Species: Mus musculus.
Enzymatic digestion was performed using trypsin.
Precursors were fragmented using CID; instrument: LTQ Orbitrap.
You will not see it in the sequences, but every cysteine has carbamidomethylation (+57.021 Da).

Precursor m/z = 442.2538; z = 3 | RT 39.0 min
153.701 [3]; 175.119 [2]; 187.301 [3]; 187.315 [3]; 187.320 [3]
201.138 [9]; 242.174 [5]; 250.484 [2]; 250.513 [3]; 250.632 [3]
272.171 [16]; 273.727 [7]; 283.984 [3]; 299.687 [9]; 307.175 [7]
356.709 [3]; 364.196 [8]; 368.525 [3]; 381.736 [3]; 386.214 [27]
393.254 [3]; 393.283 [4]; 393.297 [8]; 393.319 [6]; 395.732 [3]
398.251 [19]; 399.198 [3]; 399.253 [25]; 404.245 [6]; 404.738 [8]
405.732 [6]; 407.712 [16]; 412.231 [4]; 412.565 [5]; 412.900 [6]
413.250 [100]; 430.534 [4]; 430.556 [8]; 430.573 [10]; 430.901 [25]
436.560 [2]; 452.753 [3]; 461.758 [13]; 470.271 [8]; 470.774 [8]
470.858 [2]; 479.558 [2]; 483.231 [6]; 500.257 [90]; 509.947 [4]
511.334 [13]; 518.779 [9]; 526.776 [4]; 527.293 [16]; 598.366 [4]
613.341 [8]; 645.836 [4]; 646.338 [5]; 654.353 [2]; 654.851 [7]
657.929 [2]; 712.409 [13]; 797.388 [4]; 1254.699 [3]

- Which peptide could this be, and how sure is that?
  RQIISNLNNPR
Confidence: very strong, 99%

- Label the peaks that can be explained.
  175.12 (y(1)) | 250.63 (y(4)^2) | 272.17 (y(2)) | 299.69 (b(5)^2) | 307.18 (y(5)^2) | 356.71 (b(6)^2) | 364.20 (y(6)^2) | 386.21 (y(3)) | 398.25 (b(3)) | 399.20 (y(7)-17^2) | 404.25 (b(7)-18^2) | 404.74 (b(7)-17^2) | 407.71 (y(7)^2) | 413.25 (b(7)^2) | 461.76 (b(8)-17^2) | 470.27 (b(8)^2) | 470.77 (b(8)^2 isotope) | 483.23 (y(4)-17) | 500.26 (y(4)) | 511.33 (b(4)) | 518.78 (b(9)-17^2) | 527.29 (b(9)^2) | 598.37 (b(5)) | 613.34 (y(5)) | 712.41 (b(6)) | 797.39 (y(7)-17)

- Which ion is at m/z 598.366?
  m/z 598.366 = b(5); the first 5 residues (RQIIS), charge 1+.

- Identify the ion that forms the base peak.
  The peak at m/z 413.250 comes from b(7)^2, that is, the first 7 residues (RQIISNL), charge 2+.

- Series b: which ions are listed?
  b3, b4, b5, b6, b7, b8 and b9.